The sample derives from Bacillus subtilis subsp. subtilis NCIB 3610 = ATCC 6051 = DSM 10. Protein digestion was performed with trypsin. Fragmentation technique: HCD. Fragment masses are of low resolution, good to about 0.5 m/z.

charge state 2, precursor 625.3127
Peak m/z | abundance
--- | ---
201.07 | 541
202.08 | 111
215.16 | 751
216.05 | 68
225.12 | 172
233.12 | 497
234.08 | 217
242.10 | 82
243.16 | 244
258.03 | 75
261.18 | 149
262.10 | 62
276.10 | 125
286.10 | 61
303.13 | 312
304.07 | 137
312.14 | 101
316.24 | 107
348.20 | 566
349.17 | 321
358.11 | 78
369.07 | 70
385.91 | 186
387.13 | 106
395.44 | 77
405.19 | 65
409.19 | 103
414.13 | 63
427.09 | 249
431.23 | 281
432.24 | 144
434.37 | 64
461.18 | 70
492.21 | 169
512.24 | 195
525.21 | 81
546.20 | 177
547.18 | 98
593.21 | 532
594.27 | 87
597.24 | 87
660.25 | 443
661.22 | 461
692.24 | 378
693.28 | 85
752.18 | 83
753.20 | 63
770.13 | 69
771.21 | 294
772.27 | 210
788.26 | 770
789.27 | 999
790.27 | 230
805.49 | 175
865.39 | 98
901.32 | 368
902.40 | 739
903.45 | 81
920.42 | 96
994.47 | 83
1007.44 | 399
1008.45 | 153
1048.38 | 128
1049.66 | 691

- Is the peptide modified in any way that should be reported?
  No, nothing to report.

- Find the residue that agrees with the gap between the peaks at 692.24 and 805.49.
  The gap equals 113.25 and corresponds to leucine or isoleucine (L/I), which has a residue mass of 113.08.

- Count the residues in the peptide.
  A total of 11 residues.

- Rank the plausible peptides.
  EISDLVTSEEK (99%)

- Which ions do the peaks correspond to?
  276.10 -> y2 | 405.19 -> y3 | 492.21 -> y4 | 593.21 -> y5 | 692.24 -> y6 | 805.49 -> y7 | 920.42 -> y8 | 1007.44 -> y9 | 243.16 -> b2 | 258.03 -> y2-H2O | 225.12 -> b2-H2O | 312.14 -> b3-H2O | 427.09 -> b4-H2O | 215.16 -> a2 | 594.27 -> y5 13C | 693.28 -> y6 13C | 1008.45 -> y9 13C

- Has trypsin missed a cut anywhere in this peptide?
  None were missed.